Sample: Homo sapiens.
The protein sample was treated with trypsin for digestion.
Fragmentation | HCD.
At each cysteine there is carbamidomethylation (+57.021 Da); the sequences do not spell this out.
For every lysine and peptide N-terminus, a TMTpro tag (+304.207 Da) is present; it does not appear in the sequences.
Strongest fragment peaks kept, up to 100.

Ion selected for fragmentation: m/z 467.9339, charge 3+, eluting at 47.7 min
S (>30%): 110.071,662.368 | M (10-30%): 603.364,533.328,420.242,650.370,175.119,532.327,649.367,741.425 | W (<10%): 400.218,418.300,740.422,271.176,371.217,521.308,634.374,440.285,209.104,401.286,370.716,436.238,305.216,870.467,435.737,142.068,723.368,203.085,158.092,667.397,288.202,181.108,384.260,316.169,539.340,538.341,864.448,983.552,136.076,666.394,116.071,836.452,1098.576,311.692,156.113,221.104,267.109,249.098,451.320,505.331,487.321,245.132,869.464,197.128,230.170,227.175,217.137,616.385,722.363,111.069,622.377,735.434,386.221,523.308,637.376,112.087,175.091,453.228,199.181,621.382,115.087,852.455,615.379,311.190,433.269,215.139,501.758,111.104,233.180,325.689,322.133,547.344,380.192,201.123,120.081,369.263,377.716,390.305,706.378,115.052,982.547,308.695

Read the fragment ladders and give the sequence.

The precursor at m/z 467.9339, charge 3+, has a neutral mass of 1400.780 Da.

y series, read from the C-terminus, beginning at water plus a proton (19.018):
y1 175.119: +156.101 = R
y2 288.202: +113.083 = L/I
y3 401.286: +113.084 = L/I
y4 532.327: +131.041 = M
y5 603.364: +71.037 = A
y6 740.422: +137.058 = H
y7 869.464: +129.042 = E
y8 982.547: +113.083 = L/I
Step from the final y ion to the whole peptide (MH+): 419.24 = D with the terminal +304.21

Reading the b ions from the N-terminus, with a proton (1.007) as the start:
b1 420.242: +419.235 = D with the terminal +304.21
b2 533.328: +113.086 = L/I
b3 662.368: +129.040 = E
b5 870.467: +208.099 = a gap that could be A + H

It matches DLEHAMLLR, which is 1400.777 Da by calculation. The masses do not tell L from I, so that choice is not read from the ladders.

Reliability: 99%
Ions assigned:
ion	m/z
imm. H	110.071
b3	662.368
y5	603.364
b2	533.328
b1	420.242
y1	175.119
y4	532.327
b4^2+	400.218
y6	740.422
y2-17	271.176
a3	634.374
HA internal	209.104
y3	401.286
y6^2+	370.716
b5^2+ M+1	436.238
whole tag	305.216
b5	870.467
b5^2+	435.737
AM internal	203.085
y1-17	158.092
y2	288.202
HA-28 internal	181.108
y3-17	384.260
AML internal	316.169
EH internal	267.109
EH-18 internal	249.098
a2	505.331
ML internal	245.132
y7	869.464
LL internal	227.175
ML-28 internal	217.137
imm. R-17	112.087
AM-28 internal	175.091
HAML internal	453.228
LL-28 internal	199.181
b5-18	852.455
LEH internal	380.192
y8	982.547